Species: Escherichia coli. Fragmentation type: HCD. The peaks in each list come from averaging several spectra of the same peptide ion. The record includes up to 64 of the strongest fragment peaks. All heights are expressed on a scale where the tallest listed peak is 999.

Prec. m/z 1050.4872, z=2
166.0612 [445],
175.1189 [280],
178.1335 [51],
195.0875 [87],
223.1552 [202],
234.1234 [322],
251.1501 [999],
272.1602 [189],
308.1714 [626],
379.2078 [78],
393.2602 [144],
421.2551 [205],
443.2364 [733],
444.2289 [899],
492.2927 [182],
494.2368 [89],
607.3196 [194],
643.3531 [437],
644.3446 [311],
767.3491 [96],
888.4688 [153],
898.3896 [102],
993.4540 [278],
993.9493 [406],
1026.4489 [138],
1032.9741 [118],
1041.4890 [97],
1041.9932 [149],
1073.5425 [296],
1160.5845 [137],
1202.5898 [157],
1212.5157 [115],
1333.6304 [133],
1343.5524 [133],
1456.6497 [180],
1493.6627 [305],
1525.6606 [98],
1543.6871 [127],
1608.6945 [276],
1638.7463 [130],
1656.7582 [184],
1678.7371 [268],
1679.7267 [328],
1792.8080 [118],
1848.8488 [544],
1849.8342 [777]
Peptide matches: {"IHGLADC(+57.02)MQGEMISLPGN(+0.98)R": "99%"}
Mods: carbamidomethylation on C7 and deamidation on N18
Calculated monoisotopic mass: 2098.9598 Da
Backbone bonds with an ion: 15 of 18
Source protein: ATP synthase subunit alpha (atpA, P0ABB0)
Position in protein: 41-59
Stretches of unproven order: G10-E11, P16-N18
Annotation: 175.1189 is y1, 444.2289 is y4, 644.3446 is y6, 888.4688 is y8, 1202.5898 is y11, 1333.6304 is y12, 1493.6627 is y13, 1608.6945 is y14, 1679.7267 is y15, 1792.8080 is y16, 1849.8342 is y17, 993.9493 is y18++, 251.1501 is b2, 308.1714 is b3, 421.2551 is b4, 492.2927 is b5, 607.3196 is b6, 767.3491 is b7, 898.3896 is b8, 1026.4489 is b9, 1212.5157 is b11, 1343.5524 is b12, 1456.6497 is b13, 1543.6871 is b14, 1656.7582 is b15, 1525.6606 is b14-H2O, 1638.7463 is b15-H2O, 223.1552 is a2, 393.2602 is a4, 1041.4890 is precursor-H2O++, 1041.9932 is precursor-NH3++, 195.0875 is HG internal, 379.2078 is HGLA internal